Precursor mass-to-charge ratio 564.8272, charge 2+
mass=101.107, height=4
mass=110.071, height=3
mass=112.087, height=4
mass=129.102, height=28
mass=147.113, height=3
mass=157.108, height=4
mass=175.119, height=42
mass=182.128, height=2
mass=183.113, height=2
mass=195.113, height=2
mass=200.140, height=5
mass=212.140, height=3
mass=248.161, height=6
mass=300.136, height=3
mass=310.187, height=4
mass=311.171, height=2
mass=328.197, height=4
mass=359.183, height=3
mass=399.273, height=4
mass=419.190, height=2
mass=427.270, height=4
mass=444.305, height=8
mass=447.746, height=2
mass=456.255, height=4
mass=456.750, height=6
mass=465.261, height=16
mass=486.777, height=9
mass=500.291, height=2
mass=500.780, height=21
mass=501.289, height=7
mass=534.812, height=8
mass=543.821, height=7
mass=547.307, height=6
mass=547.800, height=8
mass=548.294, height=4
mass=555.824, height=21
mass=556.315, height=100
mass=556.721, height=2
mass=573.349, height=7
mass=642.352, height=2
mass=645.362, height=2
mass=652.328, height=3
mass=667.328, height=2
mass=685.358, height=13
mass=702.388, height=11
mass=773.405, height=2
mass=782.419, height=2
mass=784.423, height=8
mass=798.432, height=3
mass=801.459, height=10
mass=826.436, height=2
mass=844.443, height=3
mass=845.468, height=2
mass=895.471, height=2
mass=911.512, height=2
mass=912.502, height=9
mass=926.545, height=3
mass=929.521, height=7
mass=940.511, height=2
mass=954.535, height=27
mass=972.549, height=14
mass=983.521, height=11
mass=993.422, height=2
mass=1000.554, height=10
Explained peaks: 101.11 a1; 112.09 immonium R-NH3; 157.11 y1-H2O; 175.12 y1; 182.13 b2-H2O; 183.11 b2-NH3; 200.14 b2; 310.19 b3-H2O; 311.17 b3-NH3; 328.20 b3; 399.27 a4; 427.27 b4; 444.31 y3; 456.26 y7-H2O++; 456.75 y7-NH3++; 465.26 y7++; 500.78 y8++; 555.82 parent-H2O++; 556.32 b5; 573.35 y4; 685.36 b6; 702.39 y5; 784.42 y6-NH3; 798.43 b7; 801.46 y6; 911.51 y7-H2O; 912.50 y7-NH3; 926.55 a8; 929.52 y7; 954.54 b8; 983.52 y8-NH3; 1000.55 y8
Potential peptides: {"KAQVEEIRR": "very high"}
Formula: C47H85N17O15
Calculated mass: 1127.6411 Da
Error: -1.1 ppm
Share of listed intensity explained: 72%
Bond coverage: 8 of 8
Protein: Tetratricopeptide repeat protein (Amuc_1443, B2UKZ2)
Neutral mass: 1127.640 Da
Order taken from the database: none

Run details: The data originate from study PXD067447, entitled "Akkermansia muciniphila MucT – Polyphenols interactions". Organism of origin: Akkermansia muciniphila ATCC BAA-835. Conditions of this sample: strain: MucT (ATCC BAA-835); material: cells; medium: basal medium; treatment: vehicle control; time: 12 h. Protease used: trypsin. Recorded with HCD fragmentation (instrument: Orbitrap Exploris 480).